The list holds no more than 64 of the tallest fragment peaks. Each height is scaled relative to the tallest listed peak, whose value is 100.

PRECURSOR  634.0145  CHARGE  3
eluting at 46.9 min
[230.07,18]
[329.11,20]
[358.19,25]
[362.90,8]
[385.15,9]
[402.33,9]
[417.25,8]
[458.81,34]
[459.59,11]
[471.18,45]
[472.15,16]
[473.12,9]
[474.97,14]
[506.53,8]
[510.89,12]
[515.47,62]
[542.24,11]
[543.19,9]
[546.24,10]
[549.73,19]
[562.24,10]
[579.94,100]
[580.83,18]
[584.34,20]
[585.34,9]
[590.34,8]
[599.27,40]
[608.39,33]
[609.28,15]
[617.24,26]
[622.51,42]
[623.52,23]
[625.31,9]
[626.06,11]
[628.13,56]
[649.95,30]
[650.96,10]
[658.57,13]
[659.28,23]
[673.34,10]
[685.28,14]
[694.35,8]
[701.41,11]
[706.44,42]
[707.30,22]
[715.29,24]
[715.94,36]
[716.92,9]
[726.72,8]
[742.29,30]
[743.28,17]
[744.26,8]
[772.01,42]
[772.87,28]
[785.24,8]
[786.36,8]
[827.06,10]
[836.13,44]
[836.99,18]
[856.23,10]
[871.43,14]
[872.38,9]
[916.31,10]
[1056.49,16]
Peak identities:
- y2 +PN, 230.07
- y3 +K, 358.19
- y4 +L, 471.18
- y5 +L, 584.34
- y6 +T, 685.28
- y7 +G, 742.29
- y8 +E, 871.43
- y10^2 +LL, 549.73
- b7^2, 402.33
- b8 +L, 916.31
- b8^2, 458.81
- b9^2 +L, 515.47
- b10^2 +E, 579.94
- b11^2 +G, 608.39
- b13^2 +TL, 715.29
- b14^2 +L, 772.01
- b15^2 +K, 836.13
- y7-H2O^2, 362.90
- b12-H2O^2, 649.95
- b13-H2O^2, 706.44
- b15-H2O^2, 827.06
- y11^2 or b11-H2O^2, 599.27
- parent-H2O^3, 628.13
- y4 isotope, 472.15
- y5 isotope, 585.34
- y7 isotope, 743.28
- y8 isotope, 872.38
Interpretation: SLNDHHVLLEGTLLKPN
Match probability: 0.99
Calculated monoisotopic mass: 1899.0214 Da | Precursor error: +0.1 ppm | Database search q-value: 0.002 | Observed mass: 1899.022 Da | Specificity: one end was not made by the enzyme | Residues the ladder does not order: S1-V7, P16-N17

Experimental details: Protein digestion was performed with trypsin. Frag. method: CID. Fragment tolerance: 0.5 m/z.